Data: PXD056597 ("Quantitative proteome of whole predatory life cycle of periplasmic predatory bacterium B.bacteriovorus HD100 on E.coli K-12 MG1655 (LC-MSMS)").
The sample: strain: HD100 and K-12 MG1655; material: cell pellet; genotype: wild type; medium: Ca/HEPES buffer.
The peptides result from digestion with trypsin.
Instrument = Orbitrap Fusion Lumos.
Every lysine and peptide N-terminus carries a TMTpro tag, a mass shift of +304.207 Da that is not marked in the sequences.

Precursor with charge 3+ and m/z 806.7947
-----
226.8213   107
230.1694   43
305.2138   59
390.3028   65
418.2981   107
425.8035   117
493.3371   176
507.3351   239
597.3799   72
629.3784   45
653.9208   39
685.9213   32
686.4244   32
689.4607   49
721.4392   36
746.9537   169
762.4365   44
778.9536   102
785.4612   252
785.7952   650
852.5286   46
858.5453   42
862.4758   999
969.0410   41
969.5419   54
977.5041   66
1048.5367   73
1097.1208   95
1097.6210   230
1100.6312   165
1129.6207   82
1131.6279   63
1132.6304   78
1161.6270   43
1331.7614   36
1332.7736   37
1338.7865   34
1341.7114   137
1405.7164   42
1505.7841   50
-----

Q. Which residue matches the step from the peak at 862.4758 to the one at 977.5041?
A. Observed difference: 115.0283. Matching residue: aspartate (D). Residue mass: 115.0269.

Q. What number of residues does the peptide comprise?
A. 15 residues.

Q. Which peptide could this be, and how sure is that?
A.
* IKYPM[Oxidation]LADPTFQLTR - firm, 99%

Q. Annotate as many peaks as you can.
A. y7 at 862.4758, prec-CH4SO^3 isotope at 785.7952, prec-CH4SO^3 at 785.4612, b3^2 at 507.3351, y12-CH4SO at 1341.7114, b2^2 at 425.8035, b1 at 418.2981, b8^2 at 778.9536, y9 at 1048.5367, y8 at 977.5041, a1 at 390.3028, cleaved tag at 305.2138, b5^2 at 629.3784, y10 at 1161.6270, y12 at 1405.7164, b7^2 at 721.4392, b6^2 isotope at 686.4244, b6^2 at 685.9213

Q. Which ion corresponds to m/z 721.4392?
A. You are looking at b7^2 at m/z 721.4392, which corresponds to the first 7 residues (IKYPMLA), charge 2+.

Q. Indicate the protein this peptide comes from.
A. Alkyl hydroperoxide reductase C (ahpC, Q6MK92), residues 93 to 107.